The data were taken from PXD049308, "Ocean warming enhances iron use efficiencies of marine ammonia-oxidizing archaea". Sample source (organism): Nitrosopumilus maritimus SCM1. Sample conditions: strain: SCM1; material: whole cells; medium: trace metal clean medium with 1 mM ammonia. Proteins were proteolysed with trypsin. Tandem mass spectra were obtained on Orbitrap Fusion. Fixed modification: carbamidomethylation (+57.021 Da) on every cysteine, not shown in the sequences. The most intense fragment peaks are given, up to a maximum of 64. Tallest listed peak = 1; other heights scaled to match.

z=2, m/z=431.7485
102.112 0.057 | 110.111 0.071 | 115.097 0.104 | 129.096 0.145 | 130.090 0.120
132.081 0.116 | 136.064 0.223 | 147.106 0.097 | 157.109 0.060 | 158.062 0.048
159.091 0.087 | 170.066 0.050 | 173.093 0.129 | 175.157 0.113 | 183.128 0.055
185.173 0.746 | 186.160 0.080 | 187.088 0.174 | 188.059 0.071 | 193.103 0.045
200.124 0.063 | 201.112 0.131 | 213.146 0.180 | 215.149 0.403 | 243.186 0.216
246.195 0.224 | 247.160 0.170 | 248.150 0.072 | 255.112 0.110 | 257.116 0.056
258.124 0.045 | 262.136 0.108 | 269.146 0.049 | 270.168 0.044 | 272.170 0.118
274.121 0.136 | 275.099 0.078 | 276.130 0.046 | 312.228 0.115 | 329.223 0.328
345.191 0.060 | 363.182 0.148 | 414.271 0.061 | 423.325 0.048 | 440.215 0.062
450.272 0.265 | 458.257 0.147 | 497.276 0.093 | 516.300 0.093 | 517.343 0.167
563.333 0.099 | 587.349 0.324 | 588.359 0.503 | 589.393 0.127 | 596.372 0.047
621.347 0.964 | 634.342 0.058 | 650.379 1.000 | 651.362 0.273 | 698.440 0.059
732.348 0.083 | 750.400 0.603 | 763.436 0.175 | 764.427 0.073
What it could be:
1) VISISTDK: probable, 90%
Mods: none | Elemental formula: C37H67N9O14 | Calculated monoisotopic mass: 861.4807 Da | Precursor error: +2.0 ppm | Share of listed intensity explained: 6% | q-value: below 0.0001 | From protein: Polysaccharide biosynthesis protein CapD (Nmar_0117, A9A156) | Order not shown by the fragments: I2-S5, D7-K8
Fragment assignments:
262.136 → y2
363.182 → y3
763.436 → y7
130.090 → y1-NH3
764.427 → y7 isotope